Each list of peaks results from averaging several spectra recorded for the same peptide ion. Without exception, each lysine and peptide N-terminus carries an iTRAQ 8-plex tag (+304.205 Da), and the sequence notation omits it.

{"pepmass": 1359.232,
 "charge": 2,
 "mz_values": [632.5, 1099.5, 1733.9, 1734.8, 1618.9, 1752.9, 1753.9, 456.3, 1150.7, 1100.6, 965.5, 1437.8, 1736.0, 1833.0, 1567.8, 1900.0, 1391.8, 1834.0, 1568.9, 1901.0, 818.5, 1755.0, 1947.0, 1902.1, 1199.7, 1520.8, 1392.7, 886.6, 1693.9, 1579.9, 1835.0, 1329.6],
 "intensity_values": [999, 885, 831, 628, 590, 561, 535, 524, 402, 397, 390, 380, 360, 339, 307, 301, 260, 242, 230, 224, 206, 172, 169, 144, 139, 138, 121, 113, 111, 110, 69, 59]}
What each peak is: 456.3 y4; 632.5 b3; 818.5 b4; 965.5 b5; 1099.5 y10; 1100.6 y10 iso1; 1150.7 b7; 1391.8 b9; 1392.7 b9 iso1; 1567.8 y14; 1568.9 y14 iso1; 1618.9 b11; 1733.9 b12; 1734.8 b12 iso1; 1752.9 y16; 1753.9 y16 iso1; 1833.0 b13; 1834.0 b13 iso1; 1900.0 y17; 1901.0 y17 iso1; 1947.0 b14
Best candidate: VIDWFGQLQQVDVNSVEPAIR [secure, 99%]
Modified residues: only the fixed ones
Elemental formula: C116[13C]7H193N32[15N]O36
From protein: Glutamyl-tRNA(Gln) amidotransferase subunit C, chloroplastic/mitochondrial (GATC, F4JV80)
Location: 92-112
Species: Arabidopsis thaliana

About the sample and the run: Species: Arabidopsis thaliana. MS/MS fragmentation: CID. Low-resolution MS/MS; allow 0.5 m/z on fragment masses.